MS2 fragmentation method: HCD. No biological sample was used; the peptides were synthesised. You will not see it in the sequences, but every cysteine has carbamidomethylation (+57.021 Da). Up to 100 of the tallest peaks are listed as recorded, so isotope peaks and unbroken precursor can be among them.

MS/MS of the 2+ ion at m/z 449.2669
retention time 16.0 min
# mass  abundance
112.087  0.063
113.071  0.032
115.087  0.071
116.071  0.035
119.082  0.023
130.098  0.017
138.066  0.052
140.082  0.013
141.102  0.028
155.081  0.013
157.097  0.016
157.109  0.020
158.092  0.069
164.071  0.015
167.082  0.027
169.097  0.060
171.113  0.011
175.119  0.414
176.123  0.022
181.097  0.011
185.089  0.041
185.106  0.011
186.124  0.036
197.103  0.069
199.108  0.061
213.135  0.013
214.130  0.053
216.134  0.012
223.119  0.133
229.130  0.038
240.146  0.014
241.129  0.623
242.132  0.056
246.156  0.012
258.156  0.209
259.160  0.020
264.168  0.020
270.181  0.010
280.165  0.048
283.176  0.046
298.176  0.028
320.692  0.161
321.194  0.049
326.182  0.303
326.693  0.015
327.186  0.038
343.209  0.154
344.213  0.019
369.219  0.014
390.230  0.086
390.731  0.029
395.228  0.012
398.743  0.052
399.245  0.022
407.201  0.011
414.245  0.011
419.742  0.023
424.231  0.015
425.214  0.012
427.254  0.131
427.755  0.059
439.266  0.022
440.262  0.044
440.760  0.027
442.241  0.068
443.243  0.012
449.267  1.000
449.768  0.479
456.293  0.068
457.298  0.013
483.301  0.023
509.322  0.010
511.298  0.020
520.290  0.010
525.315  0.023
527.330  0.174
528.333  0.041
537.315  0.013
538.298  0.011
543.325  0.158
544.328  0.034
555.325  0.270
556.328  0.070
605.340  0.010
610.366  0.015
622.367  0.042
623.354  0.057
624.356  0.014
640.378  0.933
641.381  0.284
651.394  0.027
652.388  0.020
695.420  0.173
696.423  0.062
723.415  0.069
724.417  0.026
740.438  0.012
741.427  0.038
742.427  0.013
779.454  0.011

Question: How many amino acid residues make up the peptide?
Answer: Number of residues: 8.

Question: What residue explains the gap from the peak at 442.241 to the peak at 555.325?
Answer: A difference of 113.084 is observed; it matches leucine or isoleucine (L/I), residue mass 113.084.

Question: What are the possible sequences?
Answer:
1. TRPSLPAR: 0.99

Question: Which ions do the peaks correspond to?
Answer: 175.119 y1+, 246.156 y2+, 343.209 y3+, 456.293 y4+, 543.325 y5+, 640.378 y6+, 320.692 y6++, 398.743 y7++, 258.156 b2+, 442.241 b4+, 555.325 b5+, 326.693 b6++, 723.415 b7+, 157.109 y1-H2O+, 158.092 y1-NH3+, 229.130 y2-NH3+, 326.182 y3-NH3+, 439.266 y4-NH3+, 525.315 y5-H2O+, 622.367 y6-H2O+, 623.354 y6-NH3+, 779.454 y7-NH3+, 390.230 y7-NH3++, 240.146 b2-H2O+, 241.129 b2-NH3+, 424.231 b4-H2O+, 425.214 b4-NH3+, 537.315 b5-H2O+, 538.298 b5-NH3+, 414.245 a4+, 527.330 a5+, 695.420 a7+, 440.262 precursor-H2O++, 449.267 precursor++, 141.102 PA-CO internal, 169.097 PA internal, 280.165 PSL-H2O internal, 298.176 PSL internal, 395.228 PSLP internal, 112.087 imm. R-NH3, 176.123 y1+ isotope, 242.132 b2-NH3+ isotope, 259.160 b2+ isotope, 321.194 y6++ isotope, 327.186 y3-NH3+ isotope, 344.213 y3+ isotope, 390.731 y7-NH3++ isotope, 399.245 y7++ isotope, 440.760 precursor-H2O++ isotope, 443.243 b4+ isotope, 449.768 precursor++ isotope, 457.298 y4+ isotope, 528.333 a5+ isotope, 544.328 y5+ isotope, 556.328 b5+ isotope, 624.356 y6-NH3+ isotope, 641.381 y6+ isotope, 696.423 a7+ isotope, 724.417 b7+ isotope